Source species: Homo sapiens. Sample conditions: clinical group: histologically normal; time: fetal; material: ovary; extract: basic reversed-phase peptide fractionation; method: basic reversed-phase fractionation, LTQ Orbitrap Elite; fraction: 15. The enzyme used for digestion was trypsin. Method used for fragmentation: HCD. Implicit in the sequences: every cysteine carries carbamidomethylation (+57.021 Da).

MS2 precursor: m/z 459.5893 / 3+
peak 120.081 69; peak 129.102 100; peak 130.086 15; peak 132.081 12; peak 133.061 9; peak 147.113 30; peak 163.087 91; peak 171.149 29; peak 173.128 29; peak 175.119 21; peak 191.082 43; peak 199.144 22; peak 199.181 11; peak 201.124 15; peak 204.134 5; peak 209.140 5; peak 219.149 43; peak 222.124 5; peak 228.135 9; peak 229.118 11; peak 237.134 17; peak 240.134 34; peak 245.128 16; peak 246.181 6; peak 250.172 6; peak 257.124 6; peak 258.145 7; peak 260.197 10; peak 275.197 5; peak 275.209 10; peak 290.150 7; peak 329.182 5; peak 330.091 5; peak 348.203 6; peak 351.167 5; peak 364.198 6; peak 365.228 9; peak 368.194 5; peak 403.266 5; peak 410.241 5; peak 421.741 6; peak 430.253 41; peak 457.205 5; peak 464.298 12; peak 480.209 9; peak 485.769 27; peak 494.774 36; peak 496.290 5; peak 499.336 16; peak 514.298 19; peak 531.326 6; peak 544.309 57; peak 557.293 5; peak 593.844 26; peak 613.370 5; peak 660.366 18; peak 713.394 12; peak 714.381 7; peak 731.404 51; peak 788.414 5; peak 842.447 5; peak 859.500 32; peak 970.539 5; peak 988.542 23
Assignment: (+43.01)-FVVEKAEQQKK
Confidence: 99%
Theoretical neutral mass: 1375.7460 Da; Precursor mass error: +0.1 ppm; Matched intensity: 73%; Backbone bonds with an ion: 10 of 10; Organism: Homo sapiens; Measured neutral mass: 1375.746 Da; Residues the ladder does not order: none
Labelled peaks:
129.102 y1-H2O
163.087 a1
120.081 imm F
544.309 y9^2+
731.404 y6
191.082 b1
430.253 y7^2+
494.774 y8^2+
240.134 int(EK-H2O)
859.500 y7
147.113 y1
171.149 int(VV-CO)
485.769 y8-H2O^2+
593.844 y10^2+
988.542 y8
199.144 int(VV)
514.298 y4-NH3
660.366 y5
130.086 y1-NH3
201.124 int(VE-CO)
713.394 y6-H2O
229.118 int(VE)
275.209 y2
258.145 int(EK)
290.150 b2
714.381 y6-NH3
421.741 y7-NH3^2+
531.326 y4
257.124 int(QQ)
403.266 y3
970.539 y8-H2O
457.205 int(AEQQ)
329.182 int(EKA)